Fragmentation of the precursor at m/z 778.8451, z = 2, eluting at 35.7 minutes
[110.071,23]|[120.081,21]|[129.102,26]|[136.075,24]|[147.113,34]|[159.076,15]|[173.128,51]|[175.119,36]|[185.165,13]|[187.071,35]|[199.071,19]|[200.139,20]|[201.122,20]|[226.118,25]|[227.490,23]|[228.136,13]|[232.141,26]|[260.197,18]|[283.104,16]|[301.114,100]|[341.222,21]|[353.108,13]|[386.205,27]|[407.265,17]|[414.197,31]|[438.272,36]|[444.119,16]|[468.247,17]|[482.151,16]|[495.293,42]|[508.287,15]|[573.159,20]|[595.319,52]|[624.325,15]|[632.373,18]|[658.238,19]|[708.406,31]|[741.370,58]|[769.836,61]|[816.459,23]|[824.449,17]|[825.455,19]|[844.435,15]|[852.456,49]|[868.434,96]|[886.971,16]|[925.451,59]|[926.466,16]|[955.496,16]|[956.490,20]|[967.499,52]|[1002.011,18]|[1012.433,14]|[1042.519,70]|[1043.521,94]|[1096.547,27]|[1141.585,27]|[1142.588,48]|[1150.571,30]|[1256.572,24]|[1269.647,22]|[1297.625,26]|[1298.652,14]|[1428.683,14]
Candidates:
- QGDC[Carbamidomethyl]EVC[Carbamidomethyl]ISYLGR	0.99
Elemental formula: C63H101N19O23S2
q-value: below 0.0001
Source protein: Mesencephalic astrocyte-derived neurotrophic factor (MANF, P80513)
Location: 24-36
Organism: Bos taurus
Observed mass: 1555.676 Da
Peak identities:
y1	175.119
y2	232.141
y4	508.287
y5	595.319
y6	708.406
y7	868.434
y8	967.499
y9	1096.547
y10	1256.572
b3	301.114
b3-H2O	283.104
b4-NH3	444.119
b5-NH3	573.159
precursor-H2O++	769.836
imm Y	136.075

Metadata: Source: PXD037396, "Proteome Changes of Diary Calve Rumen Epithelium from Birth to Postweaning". Sampled organism(s): Bos taurus. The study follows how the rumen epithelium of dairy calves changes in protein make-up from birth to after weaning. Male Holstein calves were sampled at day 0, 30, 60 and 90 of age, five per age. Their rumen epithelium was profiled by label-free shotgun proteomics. Recorded for this sample: strain: Holstein; material: rumen epithelium. Digestion was done with trypsin. Instrument: Q Exactive HF (fragmentation by HCD).